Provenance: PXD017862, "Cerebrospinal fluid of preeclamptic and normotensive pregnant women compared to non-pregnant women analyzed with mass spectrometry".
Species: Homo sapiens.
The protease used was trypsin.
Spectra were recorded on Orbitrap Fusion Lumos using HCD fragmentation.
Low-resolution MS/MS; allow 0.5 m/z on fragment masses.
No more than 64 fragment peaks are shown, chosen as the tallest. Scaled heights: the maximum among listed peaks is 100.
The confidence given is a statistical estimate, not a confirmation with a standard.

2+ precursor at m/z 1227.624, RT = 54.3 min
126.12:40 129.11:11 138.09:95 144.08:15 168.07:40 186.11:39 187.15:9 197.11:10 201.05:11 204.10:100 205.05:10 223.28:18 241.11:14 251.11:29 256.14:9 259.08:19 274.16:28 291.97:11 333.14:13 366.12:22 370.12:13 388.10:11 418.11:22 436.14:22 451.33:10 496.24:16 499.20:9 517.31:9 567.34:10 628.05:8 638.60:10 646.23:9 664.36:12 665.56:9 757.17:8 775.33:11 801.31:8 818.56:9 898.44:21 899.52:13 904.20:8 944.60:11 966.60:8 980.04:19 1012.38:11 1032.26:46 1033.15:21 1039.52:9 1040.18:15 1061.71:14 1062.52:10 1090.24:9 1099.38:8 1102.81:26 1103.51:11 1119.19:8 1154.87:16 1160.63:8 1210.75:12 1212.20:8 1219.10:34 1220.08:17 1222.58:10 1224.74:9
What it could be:
  HLSLLTTLSNRVCSQYAAYGEK (almost certain)
Molecular formula: C107H172N30O34S
Calculated mass: 2453.2373 Da
Bond coverage: 8 of 21
Protein: Vitamin D-binding protein (GC, P02774)
Protein's organism: Homo sapiens
Order taken from the database: H1-L2, S3-L4, L5-S9, N10-V12, C13-Q15, Y16-A17, G20-K22
Fragment assignments: 1219.10 (precursor-H2O(2+)); 251.11 (b2); 1102.81 (y20(2+)); 259.08 (y2-NH3); 223.28 (a2); 496.24 (y4); 333.14 (y3); 129.11 (y1-H2O); 567.34 (y5); 451.33 (b4); 966.60 (b9); 801.31 (y7); 1119.19 (y10)